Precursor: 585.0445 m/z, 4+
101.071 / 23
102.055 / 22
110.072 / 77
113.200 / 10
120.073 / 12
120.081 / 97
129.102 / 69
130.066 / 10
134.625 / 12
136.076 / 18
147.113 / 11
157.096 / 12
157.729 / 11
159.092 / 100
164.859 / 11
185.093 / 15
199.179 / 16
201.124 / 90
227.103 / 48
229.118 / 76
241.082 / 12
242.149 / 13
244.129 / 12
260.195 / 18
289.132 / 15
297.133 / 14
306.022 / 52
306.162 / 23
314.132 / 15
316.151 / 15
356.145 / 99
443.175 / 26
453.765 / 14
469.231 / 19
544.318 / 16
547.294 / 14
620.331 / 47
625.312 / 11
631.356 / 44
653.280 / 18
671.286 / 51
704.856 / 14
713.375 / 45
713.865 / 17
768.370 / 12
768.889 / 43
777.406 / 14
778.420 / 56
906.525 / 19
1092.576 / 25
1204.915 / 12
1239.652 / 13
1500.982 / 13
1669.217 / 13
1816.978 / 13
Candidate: VESPEEIQWFADKFSFHLK
Match confidence: 99%
Theoretical neutral mass: 2336.1477 Da | Mass error: +0.5 ppm | Matched intensity: 80% | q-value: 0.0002 | Protein match: Citramalyl-CoA lyase, mitochondrial (CLYBL, Q8N0X4) | Taxon: Homo sapiens | Stretches of unproven order: V1-E2, P4-E6, A11-D12, F16-H17
Assigned peaks:
y1 147.113
y2 260.195
y4 544.318
y5 631.356
y6 778.420
y7 906.525
y7^2 453.765
y9 1092.576
y10 1239.652
y10^2 620.331
y11^2 713.375
y12^2 777.406
b2 229.118
b3 316.151
b6 671.286
y1-H2O 129.102
y11-NH3^2 704.856
y12-NH3^2 768.889
b6-H2O 653.280
a2 201.124
internal-SP-CO 157.096
internal-SP 185.093
internal-PE 227.103
internal-IQ 242.149
internal-DK 244.129
internal-ESP 314.132
internal-PEE 356.145
internal-ESPE 443.175
internal-PEEI 469.231
imm(Q) 101.071
imm(E) 102.055
imm(H) 110.072
imm(F) 120.081
imm(W) 159.092

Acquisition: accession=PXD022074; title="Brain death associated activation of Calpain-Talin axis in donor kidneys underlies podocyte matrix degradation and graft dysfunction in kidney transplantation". This sample is of Homo sapiens origin. Recorded for this sample: run type: fraction series; material: kidney cortex biopsy, pooled; fraction: gel slice 16. The protein sample was treated with trypsin for digestion. Measured on Q Exactive HF.